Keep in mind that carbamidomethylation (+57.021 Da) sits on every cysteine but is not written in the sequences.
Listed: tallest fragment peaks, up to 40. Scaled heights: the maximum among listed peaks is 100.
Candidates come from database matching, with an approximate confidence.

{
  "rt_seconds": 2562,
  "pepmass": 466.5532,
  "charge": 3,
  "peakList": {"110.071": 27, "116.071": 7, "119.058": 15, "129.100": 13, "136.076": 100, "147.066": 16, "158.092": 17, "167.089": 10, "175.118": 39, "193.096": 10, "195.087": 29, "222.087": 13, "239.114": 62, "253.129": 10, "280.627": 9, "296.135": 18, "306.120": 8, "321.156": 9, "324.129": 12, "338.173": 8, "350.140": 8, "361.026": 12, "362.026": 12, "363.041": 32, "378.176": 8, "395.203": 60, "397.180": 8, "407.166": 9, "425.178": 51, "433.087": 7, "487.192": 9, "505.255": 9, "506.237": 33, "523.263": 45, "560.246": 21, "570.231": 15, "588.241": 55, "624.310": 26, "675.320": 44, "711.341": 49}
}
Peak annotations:
y1 +R	175.118
y3 +GY	395.203
y4 +Q	523.263
y5 +T	624.310
y6 +S	711.341
b2 +TH	239.114
b3 +G	296.135
b4 +E	425.178
b5 +Y	588.241
y1-NH3	158.092
y2-NH3	321.156
y3-NH3	378.176
y4-H2O	505.255
y4-NH3	506.237
b4-H2O	407.166
b5-H2O	570.231
a4	397.180
a5	560.246
int HG	195.087
int HGE-H2O	306.120
int HGE	324.129
int HGEY	487.192
immonium H	110.071
immonium Y	136.076
Matches: {"THGEYVSTQGYR": 0.99}
Elemental formula: C60H88N18O21; Share of listed intensity explained: 76%; Precursor neutral mass: 1396.638 Da; Specificity: one end was not made by the enzyme

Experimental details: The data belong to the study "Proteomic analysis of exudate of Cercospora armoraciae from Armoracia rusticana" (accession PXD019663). This sample is of Cercospora armoraciae origin. Experimental condition: material: hyphal exudate droplets; medium: potato dextrose agar; time: 20 days growth. The sample was digested using trypsin. The instrument was Orbitrap Fusion Lumos.